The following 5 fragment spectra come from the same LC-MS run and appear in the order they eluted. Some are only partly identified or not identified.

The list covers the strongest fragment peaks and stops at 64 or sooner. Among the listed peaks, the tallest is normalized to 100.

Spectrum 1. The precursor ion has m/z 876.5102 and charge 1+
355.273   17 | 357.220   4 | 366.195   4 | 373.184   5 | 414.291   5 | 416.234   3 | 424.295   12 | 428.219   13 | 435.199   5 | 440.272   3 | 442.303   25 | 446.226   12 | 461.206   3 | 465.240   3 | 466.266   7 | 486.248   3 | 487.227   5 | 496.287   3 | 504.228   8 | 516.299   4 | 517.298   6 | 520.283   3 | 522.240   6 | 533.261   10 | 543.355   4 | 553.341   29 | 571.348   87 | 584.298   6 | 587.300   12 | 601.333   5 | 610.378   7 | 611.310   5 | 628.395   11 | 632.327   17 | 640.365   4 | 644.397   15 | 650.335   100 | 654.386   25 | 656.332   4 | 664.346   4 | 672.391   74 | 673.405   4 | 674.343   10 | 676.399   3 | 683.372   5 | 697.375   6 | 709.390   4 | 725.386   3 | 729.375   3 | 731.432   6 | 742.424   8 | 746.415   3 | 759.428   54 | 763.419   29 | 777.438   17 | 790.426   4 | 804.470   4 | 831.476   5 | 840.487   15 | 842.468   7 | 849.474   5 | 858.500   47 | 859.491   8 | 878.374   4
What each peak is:
  522.24 y5
  650.34 y6
  763.42 y7
  355.27 b3
  442.30 b4
  571.35 b5
  672.39 b6
  759.43 b7
  504.23 y5-18
  632.33 y6-18
  424.30 b4-18
  553.34 b5-18
  654.39 b6-18
  543.36 a5
  644.40 a6
  731.43 a7
  858.50 parent-18
  446.23 int(KSET)
  673.41 b6 isotope
  859.49 parent-18 isotope
Top candidate: LLKSETSV [almost certain]
Elemental formula: C38H69N9O14
Measured neutral mass: 875.503 Da

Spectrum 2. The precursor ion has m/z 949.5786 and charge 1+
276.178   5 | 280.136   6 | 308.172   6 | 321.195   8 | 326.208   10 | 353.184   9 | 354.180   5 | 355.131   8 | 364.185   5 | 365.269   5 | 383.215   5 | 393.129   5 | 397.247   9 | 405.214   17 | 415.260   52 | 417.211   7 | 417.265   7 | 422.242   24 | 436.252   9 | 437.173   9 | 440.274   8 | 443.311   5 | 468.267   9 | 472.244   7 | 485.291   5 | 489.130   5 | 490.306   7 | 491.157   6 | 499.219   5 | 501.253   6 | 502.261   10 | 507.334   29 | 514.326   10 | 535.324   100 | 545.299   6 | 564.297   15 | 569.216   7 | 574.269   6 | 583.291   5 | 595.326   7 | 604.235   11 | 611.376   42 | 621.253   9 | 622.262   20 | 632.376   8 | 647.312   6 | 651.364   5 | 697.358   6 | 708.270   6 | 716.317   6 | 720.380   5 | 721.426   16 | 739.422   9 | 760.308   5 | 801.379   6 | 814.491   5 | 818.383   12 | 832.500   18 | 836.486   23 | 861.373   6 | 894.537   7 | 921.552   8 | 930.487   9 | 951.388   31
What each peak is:
  415.26 y4
  514.33 y5
  611.38 y6
  739.42 y7
  836.49 y8
  436.25 b4
  535.32 b5
  632.38 b6
  832.50 b8
  397.25 y4-18
  721.43 y7-18
  814.49 b8-18
  507.33 a5
  422.24 int(PQPV)
Top candidate: LPQPVPLSV [almost certain]
Elemental formula: C45H76N10O12
Measured neutral mass: 948.571 Da

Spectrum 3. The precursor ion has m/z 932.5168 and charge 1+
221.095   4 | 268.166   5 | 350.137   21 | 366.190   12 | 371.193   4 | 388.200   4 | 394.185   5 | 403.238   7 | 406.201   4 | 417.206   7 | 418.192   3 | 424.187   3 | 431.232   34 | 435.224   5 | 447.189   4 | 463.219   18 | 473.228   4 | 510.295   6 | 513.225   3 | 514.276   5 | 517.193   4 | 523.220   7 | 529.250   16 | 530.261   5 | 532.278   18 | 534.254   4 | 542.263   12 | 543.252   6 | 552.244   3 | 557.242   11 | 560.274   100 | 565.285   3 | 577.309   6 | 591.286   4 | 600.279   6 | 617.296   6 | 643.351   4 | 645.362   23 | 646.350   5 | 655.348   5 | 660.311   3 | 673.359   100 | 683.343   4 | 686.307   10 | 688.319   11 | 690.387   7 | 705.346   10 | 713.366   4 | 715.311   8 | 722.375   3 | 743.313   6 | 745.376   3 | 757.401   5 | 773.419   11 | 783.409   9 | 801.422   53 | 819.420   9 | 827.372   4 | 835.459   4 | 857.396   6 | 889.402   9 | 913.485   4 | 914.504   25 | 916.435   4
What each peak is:
  722.38 y6
  835.46 y7
  268.17 b3
  431.23 b4
  560.27 b5
  673.36 b6
  801.42 b7
  705.35 y6-17
  542.26 b5-18
  655.35 b6-18
  783.41 b7-18
  403.24 a4
  532.28 a5
  645.36 a6
  773.42 a7
  914.50 parent-18
  221.10 int(GY)
  350.14 int(GYE)
  371.19 int(EIQ)
  406.20 int(YEI)
  463.22 int(LGYE)
  534.25 int(YEIQ)
Top candidate: PLGYEIQL [almost certain]
Elemental formula: C44H69N9O13
Measured neutral mass: 931.510 Da

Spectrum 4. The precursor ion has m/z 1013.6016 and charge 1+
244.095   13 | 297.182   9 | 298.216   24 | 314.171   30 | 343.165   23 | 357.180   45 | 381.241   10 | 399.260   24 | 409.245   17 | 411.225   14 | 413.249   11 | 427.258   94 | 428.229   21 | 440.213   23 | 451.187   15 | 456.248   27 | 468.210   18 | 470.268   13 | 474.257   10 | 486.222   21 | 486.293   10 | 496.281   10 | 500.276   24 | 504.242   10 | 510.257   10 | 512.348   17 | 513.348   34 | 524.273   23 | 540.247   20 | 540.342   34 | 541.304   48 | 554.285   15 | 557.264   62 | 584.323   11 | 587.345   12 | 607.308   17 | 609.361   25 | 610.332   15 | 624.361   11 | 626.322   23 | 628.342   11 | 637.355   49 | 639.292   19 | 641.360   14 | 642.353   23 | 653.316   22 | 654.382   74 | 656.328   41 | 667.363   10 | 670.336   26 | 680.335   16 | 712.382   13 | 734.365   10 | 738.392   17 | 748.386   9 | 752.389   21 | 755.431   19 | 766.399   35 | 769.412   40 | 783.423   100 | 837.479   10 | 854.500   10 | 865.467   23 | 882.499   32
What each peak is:
  474.26 y4
  587.35 y5
  298.22 b3
  427.26 b4
  540.34 b5
  654.38 b6
  783.42 b7
  882.50 b8
  456.25 y4-18
  769.41 y7-18
  409.25 b4-18
  637.36 b6-17
  766.40 b7-17
  865.47 b8-17
  399.26 a4
  512.35 a5
  755.43 a7
  854.50 a8
  314.17 int(LAE)
  343.17 int(NEV)
  357.18 int(ELN)
  486.22 int(ELNE)
Top candidate: LLAELNEVL [almost certain]
Elemental formula: C46H80N10O15
Measured neutral mass: 1012.594 Da

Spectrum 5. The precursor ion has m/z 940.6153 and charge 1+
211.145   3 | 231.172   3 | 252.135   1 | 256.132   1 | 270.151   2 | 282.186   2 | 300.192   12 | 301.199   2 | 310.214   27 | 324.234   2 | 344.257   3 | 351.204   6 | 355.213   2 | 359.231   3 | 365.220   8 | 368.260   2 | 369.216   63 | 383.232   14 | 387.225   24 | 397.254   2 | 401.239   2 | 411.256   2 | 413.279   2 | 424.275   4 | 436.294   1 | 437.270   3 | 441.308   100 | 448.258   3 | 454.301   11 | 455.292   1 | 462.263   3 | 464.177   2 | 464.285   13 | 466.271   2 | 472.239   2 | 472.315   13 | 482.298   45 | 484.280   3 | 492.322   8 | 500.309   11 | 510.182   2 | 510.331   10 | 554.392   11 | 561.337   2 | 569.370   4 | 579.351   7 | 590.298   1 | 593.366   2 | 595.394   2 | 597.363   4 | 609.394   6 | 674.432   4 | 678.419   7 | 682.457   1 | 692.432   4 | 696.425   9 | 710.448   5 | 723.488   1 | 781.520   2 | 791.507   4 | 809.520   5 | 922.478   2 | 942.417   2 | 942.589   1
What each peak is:
  231.17 y2
  344.26 y3
  441.31 y4
  554.39 y5
  300.19 b3
  387.23 b4
  500.31 b5
  597.36 b6
  710.45 b7
  809.52 b8
  369.22 b4-18
  482.30 b5-18
  579.35 b6-18
  692.43 b7-18
  791.51 b8-18
  359.23 a4
  472.32 a5
  569.37 a6
  682.46 a7
  781.52 a8
  211.15 int(IP)
  310.21 int(PLV)
  324.23 int(IPL)
  411.26 int(SIPL)
  413.28 int(LVSI)
  301.20 b3 isotope
Top candidate: SLVSIPLVI [about even]; or VLSSLPVLL [about even]
Measured neutral mass: 939.608 Da

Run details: Origin (species): Homo sapiens. Conditions of this sample: material: pancreatic islets; clinical group: non-diabetic donor; treatment: none (untreated); extract: HLA class I-bound peptides (W6/32 immunoprecipitation). Note that the peptides were measured with no protease digestion. The instrument was timsTOF SCP.